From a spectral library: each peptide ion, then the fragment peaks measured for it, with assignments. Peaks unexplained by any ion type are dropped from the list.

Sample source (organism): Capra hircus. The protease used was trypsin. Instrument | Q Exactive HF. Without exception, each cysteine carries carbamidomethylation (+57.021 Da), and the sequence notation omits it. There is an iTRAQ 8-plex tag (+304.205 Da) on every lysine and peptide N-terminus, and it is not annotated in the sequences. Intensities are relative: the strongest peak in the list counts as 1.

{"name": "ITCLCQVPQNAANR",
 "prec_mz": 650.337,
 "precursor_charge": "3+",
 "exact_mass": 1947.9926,
 "peaks": [[101.0710, 0.412, "imm Q"], [112.0869, 0.197, "imm R-NH3"], [133.0431, 0.430, "imm C(cam)"], [158.0927, 0.169, "y1-NH3"], [175.1190, 0.966, "y1"], [305.2088, 0.264, "whole tag"], [340.1593, 0.122, "int PQN"], [418.2929, 0.516, "b1"], [501.3312, 0.196, "b2-H2O"], [519.3397, 0.274, "b2"], [545.2838, 0.240, "y5"], [673.3352, 0.129, "y6"], [679.3718, 0.418, "b3"], [770.3922, 1.000, "y7"], [792.4565, 0.218, "b4"]]}
Estimated probability: 99%

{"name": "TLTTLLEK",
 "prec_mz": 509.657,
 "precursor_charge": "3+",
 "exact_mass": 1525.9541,
 "peaks": [[102.0556, 0.113, "imm E"], [187.1445, 0.207, "int LT-CO"], [215.1395, 0.188, "int LT"], [305.2092, 0.255, "whole tag"], [406.2568, 0.807, "b1"], [451.3145, 1.000, "y1"], [491.3481, 0.129, "a2"], [501.3267, 0.188, "b2-H2O"], [519.3385, 0.507, "b2"], [562.3433, 0.266, "y2-H2O"], [580.3587, 0.670, "y2"], [602.3759, 0.564, "b3-H2O"], [620.3880, 0.351, "b3"], [693.4401, 0.376, "y3"], [703.4272, 0.885, "b4-H2O"], [721.4351, 0.580, "b4"], [806.5305, 0.175, "y4"], [834.5162, 0.110, "b5"]]}
Estimated probability: 99%